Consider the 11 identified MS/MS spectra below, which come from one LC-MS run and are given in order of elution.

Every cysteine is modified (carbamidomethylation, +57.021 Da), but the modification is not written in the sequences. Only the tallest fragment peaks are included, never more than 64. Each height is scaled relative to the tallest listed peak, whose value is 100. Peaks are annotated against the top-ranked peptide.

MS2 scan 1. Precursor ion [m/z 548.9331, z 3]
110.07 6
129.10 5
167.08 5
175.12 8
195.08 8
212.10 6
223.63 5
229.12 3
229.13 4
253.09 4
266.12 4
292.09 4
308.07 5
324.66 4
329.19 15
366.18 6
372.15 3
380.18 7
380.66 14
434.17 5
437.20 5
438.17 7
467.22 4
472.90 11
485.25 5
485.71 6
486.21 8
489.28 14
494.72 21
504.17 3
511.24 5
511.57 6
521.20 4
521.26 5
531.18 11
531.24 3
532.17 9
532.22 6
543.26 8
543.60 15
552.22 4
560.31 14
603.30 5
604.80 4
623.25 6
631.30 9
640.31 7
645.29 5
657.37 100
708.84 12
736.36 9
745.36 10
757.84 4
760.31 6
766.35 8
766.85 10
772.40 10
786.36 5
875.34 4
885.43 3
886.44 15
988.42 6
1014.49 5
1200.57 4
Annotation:
175.12	y1+ +R
489.28	y4+ +SQV
560.31	y5+ +A
657.37	y6+ +P
329.19	y6++
772.40	y7+ +D
886.44	y8+ +N
1014.49	y9+ +Q
604.80	y11++ +GH
640.31	y12++ +A
708.84	y13++ +H
472.90	y13+++
766.35	y14++ +D
511.24	y14+++
229.12	b2+ +ID
366.18	b3+ +H
631.30	b6+ +AGH
380.18	b7++ +Q
437.20	b8++ +N
988.42	b9+ +D
494.72	b9++
757.84	y14-NH3++
485.71	b9-H2O++
486.21	b9-NH3++
603.30	a6+
253.09	internal DH
266.12	internal HQ
110.07	imm(H)
511.57	y14+++ M+1
766.85	y14++ M+1
Potential peptides:
* IDHAGHQNDPASQVR | 99%
Chemical formula: C67H105N25O24 | Mass error: +0.6 ppm | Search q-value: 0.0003

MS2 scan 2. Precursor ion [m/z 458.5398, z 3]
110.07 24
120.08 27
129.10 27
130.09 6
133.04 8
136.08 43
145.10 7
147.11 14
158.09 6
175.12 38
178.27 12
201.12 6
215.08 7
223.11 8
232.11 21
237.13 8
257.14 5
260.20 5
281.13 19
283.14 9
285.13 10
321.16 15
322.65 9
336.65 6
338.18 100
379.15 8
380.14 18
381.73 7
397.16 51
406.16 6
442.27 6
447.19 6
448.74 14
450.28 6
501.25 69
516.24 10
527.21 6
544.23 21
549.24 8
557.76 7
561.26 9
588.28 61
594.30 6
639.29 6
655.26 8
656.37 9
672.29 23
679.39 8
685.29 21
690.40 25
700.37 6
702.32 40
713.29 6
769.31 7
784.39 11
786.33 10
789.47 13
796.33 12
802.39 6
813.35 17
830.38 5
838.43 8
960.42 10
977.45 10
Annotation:
175.12	y1+ +R
338.18	y2+ +Y
501.25	y3+ +Y
588.28	y4+ +S
702.32	y5+ +N
830.38	y6+ +Q
977.45	y7+ +F
557.76	y8++ +H
397.16	b3+ +CVH
544.23	b4+ +F
672.29	b5+ +Q
336.65	b5++
158.09	y1-NH3+
321.16	y2-NH3+
685.29	y5-NH3+
813.35	y6-NH3+
960.42	y7-NH3+
549.24	y8-NH3++
379.15	b3-H2O+
655.26	b5-NH3+
769.31	b6-NH3+
133.04	a1+
232.11	a2+
516.24	a4+
237.13	internal VH
257.14	internal HF-CO
285.13	internal HF
110.07	imm(H)
120.08	imm(F)
136.08	imm(Y)
Potential peptides:
* CVHFQNSYYR | 99%
Chemical formula: C61H84N18O17S | Mass error: -0.5 ppm | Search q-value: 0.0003

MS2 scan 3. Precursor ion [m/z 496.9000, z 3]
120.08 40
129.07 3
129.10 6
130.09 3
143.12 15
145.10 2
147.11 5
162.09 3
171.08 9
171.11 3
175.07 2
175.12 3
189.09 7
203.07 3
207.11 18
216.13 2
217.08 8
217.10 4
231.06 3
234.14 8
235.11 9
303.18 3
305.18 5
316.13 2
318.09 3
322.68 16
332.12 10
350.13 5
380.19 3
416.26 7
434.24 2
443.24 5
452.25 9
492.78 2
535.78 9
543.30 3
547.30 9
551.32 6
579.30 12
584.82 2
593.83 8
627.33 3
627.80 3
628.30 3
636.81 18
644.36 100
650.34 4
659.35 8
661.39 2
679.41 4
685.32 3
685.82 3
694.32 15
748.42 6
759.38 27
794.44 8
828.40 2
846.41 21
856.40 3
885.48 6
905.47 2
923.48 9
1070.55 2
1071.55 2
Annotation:
147.11	y1+ +K
234.14	y2+ +S
305.18	y3+ +A
452.25	y4+ +F
551.32	y5+ +V
679.41	y6+ +K
794.44	y7+ +D
923.48	y8+ +E
1070.55	y9+ +F
535.78	y9++
579.30	y10++ +S
636.81	y11++ +D
694.32	y12++ +D
217.08	b2+ +TD
129.10	y1-H2O+
130.09	y1-NH3+
216.13	y2-H2O+
434.24	y4-H2O+
905.47	y8-H2O+
627.80	y11-H2O++
628.30	y11-NH3++
685.32	y12-H2O++
189.09	a2+
318.09	internal DDS
332.12	internal DSF-H2O
350.13	internal DSF
120.08	imm(F)
685.82	y12-H2O++ M+1
1071.55	y9+ M+1
Potential peptides:
* TDDSFEDKVFASK | 99%
Chemical formula: C65H97N15O25 | Mass error: +0.1 ppm | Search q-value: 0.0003

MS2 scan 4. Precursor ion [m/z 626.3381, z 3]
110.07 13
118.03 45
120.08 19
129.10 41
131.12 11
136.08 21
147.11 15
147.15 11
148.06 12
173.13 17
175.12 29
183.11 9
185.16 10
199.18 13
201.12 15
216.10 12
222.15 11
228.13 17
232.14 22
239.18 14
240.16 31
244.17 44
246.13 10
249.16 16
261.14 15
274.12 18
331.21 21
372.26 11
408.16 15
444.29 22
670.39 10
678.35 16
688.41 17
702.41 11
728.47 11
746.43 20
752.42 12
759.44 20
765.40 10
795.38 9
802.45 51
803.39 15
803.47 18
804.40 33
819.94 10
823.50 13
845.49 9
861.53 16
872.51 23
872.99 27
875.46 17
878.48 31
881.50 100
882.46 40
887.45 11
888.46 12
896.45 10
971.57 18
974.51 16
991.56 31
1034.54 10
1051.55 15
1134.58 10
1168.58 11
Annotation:
147.11	y1+ +K
244.17	y2+ +P
372.26	y3+ +K
670.39	y11++
802.45	y13++ +TY
882.46	y14++ +C
274.12	b2+ +IC
129.10	y1-H2O+
246.13	a2+
110.07	imm(H)
120.08	imm(F)
136.08	imm(Y)
Potential peptides:
* ICTYIDHLFQTIKPK | 99%
Chemical formula: C87H137N21O23S | Mass error: +0.4 ppm | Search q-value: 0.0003

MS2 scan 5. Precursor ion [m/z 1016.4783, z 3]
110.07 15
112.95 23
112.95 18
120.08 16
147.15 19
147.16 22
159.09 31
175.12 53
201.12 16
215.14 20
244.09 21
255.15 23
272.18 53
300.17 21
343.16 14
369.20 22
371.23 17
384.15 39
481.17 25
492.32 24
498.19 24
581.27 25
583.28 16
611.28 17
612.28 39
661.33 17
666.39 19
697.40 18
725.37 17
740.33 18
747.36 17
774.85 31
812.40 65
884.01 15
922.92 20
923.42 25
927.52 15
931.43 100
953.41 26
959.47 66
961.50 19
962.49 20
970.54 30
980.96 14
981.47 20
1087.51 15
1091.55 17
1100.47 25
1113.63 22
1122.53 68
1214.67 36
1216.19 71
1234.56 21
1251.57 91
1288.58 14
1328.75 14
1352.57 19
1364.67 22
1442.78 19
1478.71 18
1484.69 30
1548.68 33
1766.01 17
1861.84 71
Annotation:
175.12	y1+ +R
369.20	y3+ +HG
612.28	y5+ +NE
725.37	y6+ +I
812.40	y7+ +S
959.47	y8+ +F
1122.53	y9+ +Y
1251.57	y10+ +E
1364.67	y11+ +I
1478.71	y12+ +N
1861.84	y16+
931.43	y16++
980.96	y17++ +V
300.17	b2+ +WL
1087.51	b10+
922.92	y16-NH3++
272.18	a2+
201.12	internal LS
244.09	internal DQ
343.16	internal DNI
384.15	internal PGND
498.19	internal PGNDN
611.28	internal PGNDNI
110.07	imm(H)
120.08	imm(F)
159.09	imm(W)
923.42	y16-NH3++ M+1
981.47	y17++ M+1
Potential peptides:
* WLSAADQSEVVPGNDNIEYFSINEHGR | 99%
Chemical formula: C133H195N37O46 | Mass error: +2.4 ppm | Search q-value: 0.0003

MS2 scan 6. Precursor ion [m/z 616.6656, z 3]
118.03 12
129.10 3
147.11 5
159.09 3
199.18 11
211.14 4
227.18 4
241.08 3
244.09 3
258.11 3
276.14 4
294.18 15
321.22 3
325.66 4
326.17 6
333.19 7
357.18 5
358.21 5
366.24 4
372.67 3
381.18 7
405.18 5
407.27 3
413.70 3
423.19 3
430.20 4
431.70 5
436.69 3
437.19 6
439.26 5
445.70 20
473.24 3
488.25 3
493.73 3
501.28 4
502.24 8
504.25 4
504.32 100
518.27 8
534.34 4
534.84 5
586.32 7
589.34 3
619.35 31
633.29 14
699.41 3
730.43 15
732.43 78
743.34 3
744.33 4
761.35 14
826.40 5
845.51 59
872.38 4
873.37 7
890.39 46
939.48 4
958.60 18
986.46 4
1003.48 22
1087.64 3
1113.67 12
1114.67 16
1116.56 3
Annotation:
147.11	y1+ +K
294.18	y2+ +F
407.27	y3+ +L
504.32	y4+ +P
619.35	y5+ +D
732.43	y6+ +I
845.51	y7+ +I
958.60	y8+ +L
1087.64	y9+ +E
276.14	b2+ +M(ox)K
405.18	b3+ +E
518.27	b4+ +L
633.29	b5+ +D
761.35	b6+ +Q
381.18	b6++
890.39	b7+ +E
445.70	b7++
1003.48	b8+ +L
502.24	b8++
1116.56	b9+ +I
129.10	y1-H2O+
743.34	b6-H2O+
744.33	b6-NH3+
372.67	b6-NH3++
826.40	b7-CH4SO+
872.38	b7-H2O+
873.37	b7-NH3+
436.69	b7-H2O++
437.19	b7-NH3++
939.48	b8-CH4SO+
986.46	b8-NH3+
493.73	b8-NH3++
199.18	internal LI-CO
211.14	internal PL
227.18	internal LI
244.09	internal DQ
258.11	internal QE
326.17	internal IDP
358.21	internal PLF
439.26	internal IIDP
473.24	internal DPLF
Potential peptides:
* M(ox)KELDQELIIDPLFK | 99%
Chemical formula: C84H138N18O26S | Mass error: -0.0 ppm | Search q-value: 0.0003

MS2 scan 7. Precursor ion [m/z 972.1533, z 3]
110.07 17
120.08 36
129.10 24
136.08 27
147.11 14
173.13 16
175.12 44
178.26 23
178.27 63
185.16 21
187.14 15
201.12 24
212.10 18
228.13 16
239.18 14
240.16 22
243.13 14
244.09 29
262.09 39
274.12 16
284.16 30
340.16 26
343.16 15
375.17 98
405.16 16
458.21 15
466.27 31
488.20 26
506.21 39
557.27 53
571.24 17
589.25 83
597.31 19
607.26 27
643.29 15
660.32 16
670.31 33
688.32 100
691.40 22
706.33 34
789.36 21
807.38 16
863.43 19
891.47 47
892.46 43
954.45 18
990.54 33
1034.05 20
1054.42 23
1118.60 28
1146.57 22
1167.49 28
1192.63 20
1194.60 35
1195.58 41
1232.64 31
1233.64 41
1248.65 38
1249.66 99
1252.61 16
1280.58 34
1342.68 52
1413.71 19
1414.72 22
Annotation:
147.11	y1+ +K
691.40	y7+
1192.63	y12+
1249.66	y13+ +G
1054.42	b8+
1167.49	b9+ +L
1280.58	b10+ +L
129.10	y1-H2O+
1232.64	y13-NH3+
120.08	imm(F)
136.08	imm(Y)
1233.64	y13-NH3+ M+1
Potential peptides:
* NFDDRQDYLLANSIGSDVTVTVTSGVK | 90%
Chemical formula: C125H200N34O46 | Mass error: +0.8 ppm | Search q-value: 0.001

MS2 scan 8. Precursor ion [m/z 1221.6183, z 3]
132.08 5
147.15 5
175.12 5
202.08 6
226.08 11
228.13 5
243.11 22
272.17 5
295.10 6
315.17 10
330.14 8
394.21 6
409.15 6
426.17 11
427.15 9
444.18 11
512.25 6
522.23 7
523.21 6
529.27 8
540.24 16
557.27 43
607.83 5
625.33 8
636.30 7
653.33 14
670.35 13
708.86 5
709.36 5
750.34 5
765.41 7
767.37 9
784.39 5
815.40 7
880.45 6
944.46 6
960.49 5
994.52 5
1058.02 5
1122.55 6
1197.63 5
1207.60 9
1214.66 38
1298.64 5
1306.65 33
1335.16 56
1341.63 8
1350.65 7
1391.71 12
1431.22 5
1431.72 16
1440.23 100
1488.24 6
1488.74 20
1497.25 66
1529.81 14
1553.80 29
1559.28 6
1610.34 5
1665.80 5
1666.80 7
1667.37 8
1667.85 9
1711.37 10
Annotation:
175.12	y1+ +R
272.17	y2+ +P
394.21	y8++
1214.66	y12+
607.83	y12++
708.86	y14++ +SD
1529.81	y15+ +I
765.41	y15++
944.46	y18++ +END
1058.02	y20++ +QV
1122.55	y21++ +E
1207.60	y23++ +GL
1335.16	y26++ +GPT
1391.71	y27++ +L
1440.23	y28++ +P
1497.25	y29++ +N
1553.80	y30++ +I
1610.34	y31++ +L
1667.37	y32++ +N
243.11	b2+ +NQ
330.14	b3+ +S
444.18	b4+ +N
557.27	b5+ +L
670.35	b6+ +I
784.39	b7+ +N
994.52	b9+ +PL
1197.63	y12-NH3+
1431.22	y28-H2O++
1431.72	y28-NH3++
1488.24	y29-H2O++
1488.74	y29-NH3++
226.08	b2-NH3+
426.17	b4-H2O+
427.15	b4-NH3+
540.24	b5-NH3+
653.33	b6-NH3+
767.37	b7-NH3+
529.27	a5+
202.08	internal SN
228.13	internal NL
315.17	internal SNL
709.36	y14++ M+1
Potential peptides:
* NQSNLINPLGPTGLEQVENDISDQVTVAGSGSRPR | 99%
Chemical formula: C152H252N48O57 | Mass error: +0.9 ppm | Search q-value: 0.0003

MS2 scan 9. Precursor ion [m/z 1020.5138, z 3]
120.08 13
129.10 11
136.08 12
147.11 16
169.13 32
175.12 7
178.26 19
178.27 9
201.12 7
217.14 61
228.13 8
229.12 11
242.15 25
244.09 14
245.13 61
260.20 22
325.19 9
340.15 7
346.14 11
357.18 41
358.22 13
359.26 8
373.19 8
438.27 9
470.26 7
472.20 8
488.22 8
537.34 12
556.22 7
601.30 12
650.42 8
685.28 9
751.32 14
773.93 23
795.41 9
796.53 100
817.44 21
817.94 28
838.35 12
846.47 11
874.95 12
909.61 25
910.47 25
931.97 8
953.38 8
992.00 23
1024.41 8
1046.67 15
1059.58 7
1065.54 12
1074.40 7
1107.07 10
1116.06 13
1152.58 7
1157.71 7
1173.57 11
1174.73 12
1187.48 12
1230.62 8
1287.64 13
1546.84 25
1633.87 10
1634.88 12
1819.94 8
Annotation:
147.11	y1+ +K
260.20	y2+ +I
359.26	y3+ +V
796.53	y7+
909.61	y8+ +L
1046.67	y9+ +H
1174.73	y10+ +Q
1546.84	y13+ +PCD
773.93	y13++
1633.87	y14+ +S
817.44	y14++
874.95	y15++ +D
1819.94	y16+ +A
910.47	y16++
992.00	y17++ +Y
1065.54	y18++ +F
1116.06	y19++ +T
1173.57	y20++ +D
1287.64	y22++ +DL
245.13	b2+ +LM
358.22	b3+ +L
601.30	b5+ +QD
129.10	y1-H2O+
1157.71	y10-NH3+
1107.07	y19-H2O++
217.14	a2+
201.12	internal DL-CO
228.13	internal LN
229.12	internal DL
242.15	internal LQ
244.09	internal QD
325.19	internal PLN
357.18	internal LQD
373.19	internal MLQ
438.27	internal LPLN
470.26	internal LQDL
472.20	internal QDLD
488.22	internal MLQD
537.34	internal PLNLV
650.42	internal PLNLVI
751.32	internal PCDQHL
120.08	imm(F)
136.08	imm(Y)
817.94	y14++ M+1
1634.88	y14+ M+1
Potential peptides:
* LMLQDLDTFYADSPCDQHLPLNLVIK | 99%
Chemical formula: C137H215N33O42S2 | Mass error: +1.7 ppm | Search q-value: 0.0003

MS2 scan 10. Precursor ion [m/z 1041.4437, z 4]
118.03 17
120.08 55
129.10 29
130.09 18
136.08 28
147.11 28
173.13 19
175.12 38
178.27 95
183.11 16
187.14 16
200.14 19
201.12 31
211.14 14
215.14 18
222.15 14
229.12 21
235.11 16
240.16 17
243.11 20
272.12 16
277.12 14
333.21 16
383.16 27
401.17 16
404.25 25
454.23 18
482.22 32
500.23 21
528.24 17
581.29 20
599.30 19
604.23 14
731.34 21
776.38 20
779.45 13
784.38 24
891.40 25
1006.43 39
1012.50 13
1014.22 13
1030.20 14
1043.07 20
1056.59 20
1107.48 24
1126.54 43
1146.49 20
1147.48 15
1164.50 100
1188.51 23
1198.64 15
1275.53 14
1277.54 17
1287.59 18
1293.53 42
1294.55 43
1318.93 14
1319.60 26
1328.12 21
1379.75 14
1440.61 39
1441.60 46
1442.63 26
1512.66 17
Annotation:
147.11	y1+ +K
333.21	y3+ +SV
404.25	y4+ +A
776.38	y7+ +NEE
891.40	y8+ +D
1006.43	y9+ +D
1107.48	y10+ +T
1164.50	y11+ +G
1293.53	y12+ +E
1440.61	y13+ +F
229.12	b2+ +EV
401.17	b4+ +GD
500.23	b5+ +V
599.30	b6+ +V
784.38	b9+ +GGA
1012.50	b11+ +LD
1126.54	b12+ +N
129.10	y1-H2O+
130.09	y1-NH3+
1146.49	y11-H2O+
1147.48	y11-NH3+
1275.53	y12-H2O+
383.16	b4-H2O+
482.22	b5-H2O+
581.29	b6-H2O+
201.12	a2+
243.11	internal NQ
272.12	internal VGD
277.12	internal FE
604.23	internal PFEDD
120.08	imm(F)
1294.55	y12+ M+1
Potential peptides:
* EVGDVVGGALDNPFEDDM(ox)DGVDFNQAFEGTDDNEEASVK | 90%
Chemical formula: C174H256N44O73S | Mass error: +1.5 ppm | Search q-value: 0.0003

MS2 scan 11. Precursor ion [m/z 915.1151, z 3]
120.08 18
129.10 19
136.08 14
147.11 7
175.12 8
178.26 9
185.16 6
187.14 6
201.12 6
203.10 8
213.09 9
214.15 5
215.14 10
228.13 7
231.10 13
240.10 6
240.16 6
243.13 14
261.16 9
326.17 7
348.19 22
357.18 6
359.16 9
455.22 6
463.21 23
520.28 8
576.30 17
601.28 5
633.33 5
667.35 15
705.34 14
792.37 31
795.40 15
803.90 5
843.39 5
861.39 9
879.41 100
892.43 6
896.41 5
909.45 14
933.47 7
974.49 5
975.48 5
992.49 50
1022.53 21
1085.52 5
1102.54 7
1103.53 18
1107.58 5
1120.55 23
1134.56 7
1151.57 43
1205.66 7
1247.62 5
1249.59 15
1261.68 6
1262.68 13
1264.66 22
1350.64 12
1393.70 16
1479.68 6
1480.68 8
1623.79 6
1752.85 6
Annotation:
147.11	y1+ +K
261.16	y2+ +N
348.19	y3+ +S
463.21	y4+ +D
576.30	y5+ +L
705.34	y6+ +E
792.37	y7+ +S
879.41	y8+ +S
992.49	y9+ +L
1120.55	y10+ +Q
1249.59	y11+ +E
1350.64	y12+ +T
1479.68	y13+ +E
520.28	b4+
667.35	b5+ +F
795.40	b6+ +Q
909.45	b7+ +N
1022.53	b8+ +L
1151.57	b9+ +E
1264.66	b10+ +L
1393.70	b11+ +E
1623.79	b13+ +TE
129.10	y1-H2O+
974.49	y9-H2O+
1102.54	y10-H2O+
1103.53	y10-NH3+
892.43	b7-NH3+
1247.62	b10-NH3+
201.12	internal LS
203.10	internal ET-CO
213.09	internal ET-H2O
215.14	internal LE-CO
228.13	internal NL
231.10	internal ET
243.13	internal LE
357.18	internal NLE
359.16	internal TEQ
120.08	imm(F)
136.08	imm(Y)
1480.68	y13+ M+1
Potential peptides:
* KYDLFQNLELETEQLSSELDSNK | 99%
Chemical formula: C119H187N29O45 | Mass error: -0.0 ppm | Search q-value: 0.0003

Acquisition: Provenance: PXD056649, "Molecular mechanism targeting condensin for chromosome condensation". Taxon: Saccharomyces cerevisiae. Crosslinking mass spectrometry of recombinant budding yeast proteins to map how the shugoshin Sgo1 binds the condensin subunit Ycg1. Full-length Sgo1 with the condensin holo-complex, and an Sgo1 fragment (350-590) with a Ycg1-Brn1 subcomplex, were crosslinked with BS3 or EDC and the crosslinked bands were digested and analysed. Peptides were generated by digestion with trypsin. MS instrument: Orbitrap Fusion Lumos.